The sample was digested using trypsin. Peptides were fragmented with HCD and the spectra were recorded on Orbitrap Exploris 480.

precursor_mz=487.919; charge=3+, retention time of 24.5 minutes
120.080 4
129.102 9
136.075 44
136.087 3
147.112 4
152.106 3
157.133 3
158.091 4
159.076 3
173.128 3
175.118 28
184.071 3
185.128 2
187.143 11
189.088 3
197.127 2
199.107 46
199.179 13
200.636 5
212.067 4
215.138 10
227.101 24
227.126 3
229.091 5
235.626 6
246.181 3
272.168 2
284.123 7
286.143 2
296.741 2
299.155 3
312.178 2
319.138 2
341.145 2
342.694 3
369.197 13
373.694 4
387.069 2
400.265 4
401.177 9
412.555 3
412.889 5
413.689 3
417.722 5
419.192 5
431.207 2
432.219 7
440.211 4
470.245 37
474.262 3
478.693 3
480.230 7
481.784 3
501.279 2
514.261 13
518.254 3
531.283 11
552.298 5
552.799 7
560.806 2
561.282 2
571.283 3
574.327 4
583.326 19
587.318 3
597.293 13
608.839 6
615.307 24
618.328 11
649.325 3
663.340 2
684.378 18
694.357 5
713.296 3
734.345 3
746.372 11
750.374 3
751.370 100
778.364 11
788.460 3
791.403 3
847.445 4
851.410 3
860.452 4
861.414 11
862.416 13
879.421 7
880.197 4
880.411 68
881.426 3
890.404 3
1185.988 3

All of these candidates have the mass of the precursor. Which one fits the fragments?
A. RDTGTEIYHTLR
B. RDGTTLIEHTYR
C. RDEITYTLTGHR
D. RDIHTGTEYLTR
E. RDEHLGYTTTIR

Option C.

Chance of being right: 0.99
Labelled peaks:
m/z 175.118: y1+
m/z 312.178: y2+
m/z 369.197: y3+
m/z 470.245: y4+
m/z 235.626: y4++
m/z 583.326: y5+
m/z 684.378: y6+
m/z 342.694: y6++
m/z 847.445: y7+
m/z 531.283: y9++
m/z 401.177: b3+
m/z 514.261: b4+
m/z 615.307: b5+
m/z 778.364: b6+
m/z 879.421: b7+
m/z 440.211: b7++
m/z 158.091: y1-NH3+
m/z 597.293: b5-H2O+
m/z 299.155: b5-H2O++
m/z 861.414: b7-H2O+
m/z 431.207: b7-H2O++
m/z 750.374: a6+
m/z 136.075: imm. Y